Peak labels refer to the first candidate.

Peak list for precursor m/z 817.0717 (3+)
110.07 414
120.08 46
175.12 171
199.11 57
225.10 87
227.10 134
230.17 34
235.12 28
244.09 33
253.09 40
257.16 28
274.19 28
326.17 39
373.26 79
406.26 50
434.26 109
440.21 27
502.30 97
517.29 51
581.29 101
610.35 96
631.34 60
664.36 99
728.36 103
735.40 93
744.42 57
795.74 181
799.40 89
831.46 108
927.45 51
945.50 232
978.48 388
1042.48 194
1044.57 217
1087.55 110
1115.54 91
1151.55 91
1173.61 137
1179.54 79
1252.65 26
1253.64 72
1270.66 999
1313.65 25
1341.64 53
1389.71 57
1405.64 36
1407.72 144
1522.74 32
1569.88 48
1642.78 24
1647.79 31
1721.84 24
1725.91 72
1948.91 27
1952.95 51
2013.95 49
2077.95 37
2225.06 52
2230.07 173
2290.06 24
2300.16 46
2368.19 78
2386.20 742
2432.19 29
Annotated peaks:
y1 +R: 175.12
y2 +V: 274.19
y3 +V: 373.26
y4 +E: 502.30
y5 +E: 631.34
y6 +L: 744.42
y7 +S: 831.46
y8 +N: 945.50
y9 +V: 1044.57
y10 +E: 1173.61
y11 +P: 1270.66
y12 +H: 1407.72
y13 +D: 1522.74
y15 +AQ: 1721.84
b1 +[TMTpro]-E: 434.26
b2 +M[Oxidation]: 581.29
b3 +F: 728.36
b4 +A: 799.40
b5 +Q: 927.45
b6 +D: 1042.48
b7 +H: 1179.54
b9 +PE: 1405.64
y2-NH3: 257.16
y11-H2O: 1252.65
y11-NH3: 1253.64
y12-H2O: 1389.71
b2-CH4SO: 517.29
b3-CH4SO: 664.36
b4-CH4SO: 735.40
b6-CH4SO: 978.48
b7-CH4SO: 1115.54
b9-CH4SO: 1341.64
a1: 406.26
a7: 1151.55
precursor-CH4SO(3+): 795.74
internal PE-CO: 199.11
internal DH-CO: 225.10
internal PE: 227.10
internal HP: 235.12
internal QD: 244.09
internal DH: 253.09
internal PEV: 326.17
internal PEVN: 440.21
imm(H): 110.07
imm(F): 120.08
Rank 1: [TMTpro]-EM[Oxidation]FAQDHPEVNSLEEVVR
Certainty: 0.99
Molecular formula: C99[13C]7H166N26[15N]2O36S; Matched intensity: 75%; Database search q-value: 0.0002; Source protein: NADP-dependent malic enzyme, mitochondrial (Me3, Q8BMF3); Protein positions: 387-404; Protein's organism: Mus musculus; Neutral mass: 2448.193 Da

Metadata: Species of origin: Mus musculus. Sample details: strain: C57BL/6J; genotype: wild type; mixed in run: ages 6, 15, 24 and 30 months. Enzymatic digestion was performed using trypsin. MS used: Orbitrap Fusion Lumos.